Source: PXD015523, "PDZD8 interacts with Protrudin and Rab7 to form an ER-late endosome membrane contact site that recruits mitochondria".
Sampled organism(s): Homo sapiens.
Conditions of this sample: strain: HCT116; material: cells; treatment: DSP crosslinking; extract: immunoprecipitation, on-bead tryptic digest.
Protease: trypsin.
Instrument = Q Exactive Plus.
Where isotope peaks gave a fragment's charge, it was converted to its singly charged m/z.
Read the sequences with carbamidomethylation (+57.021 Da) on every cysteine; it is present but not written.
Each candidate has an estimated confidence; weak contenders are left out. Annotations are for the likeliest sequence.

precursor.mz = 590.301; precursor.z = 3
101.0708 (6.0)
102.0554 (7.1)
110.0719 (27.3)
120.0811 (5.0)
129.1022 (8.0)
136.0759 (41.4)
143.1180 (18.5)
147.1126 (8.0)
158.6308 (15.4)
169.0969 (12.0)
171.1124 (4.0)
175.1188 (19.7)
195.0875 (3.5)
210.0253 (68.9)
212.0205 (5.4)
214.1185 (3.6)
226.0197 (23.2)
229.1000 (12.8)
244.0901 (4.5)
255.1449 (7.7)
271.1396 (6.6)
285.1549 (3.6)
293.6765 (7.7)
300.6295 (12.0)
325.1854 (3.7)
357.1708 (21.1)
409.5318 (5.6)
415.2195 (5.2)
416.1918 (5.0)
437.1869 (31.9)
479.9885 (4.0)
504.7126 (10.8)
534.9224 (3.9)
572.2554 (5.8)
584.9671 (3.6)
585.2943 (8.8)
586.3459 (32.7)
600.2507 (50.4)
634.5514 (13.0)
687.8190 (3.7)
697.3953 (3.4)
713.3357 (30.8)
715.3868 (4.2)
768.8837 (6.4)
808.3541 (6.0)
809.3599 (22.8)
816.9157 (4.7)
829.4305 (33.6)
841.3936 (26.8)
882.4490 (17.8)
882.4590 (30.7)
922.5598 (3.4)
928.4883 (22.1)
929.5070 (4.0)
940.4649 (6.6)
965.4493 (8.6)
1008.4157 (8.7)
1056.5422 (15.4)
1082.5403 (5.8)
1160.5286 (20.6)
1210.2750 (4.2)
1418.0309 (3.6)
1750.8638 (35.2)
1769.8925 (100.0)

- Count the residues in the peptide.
  Peptide length = 14 residues.

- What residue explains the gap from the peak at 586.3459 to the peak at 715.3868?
  That is a gap of 129.0409, so it matches glutamate (E) (residue mass 129.0426).

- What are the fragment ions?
  175.1188 y1+ +R, 586.3459 y4+ +PWK, 293.6765 y4++, 715.3868 y5+ +E, 829.4305 y6+ +N, 415.2195 y6++, 195.0875 b2+ +HG, 437.1869 b4+ +NQ, 600.2507 b5+ +Y, 300.6295 b5++, 713.3357 b6+ +I, 357.1708 b6++, 841.3936 b7+ +Q, 940.4649 b8+ +V, 572.2554 a5+, 214.1185 internal-VN, 244.0901 internal-NE, 101.0708 Imm-Q, 102.0554 Imm-E, 110.0719 Imm-H, 136.0759 Imm-Y

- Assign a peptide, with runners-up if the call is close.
  1) HGNQYIQVNEPWKR, 0.99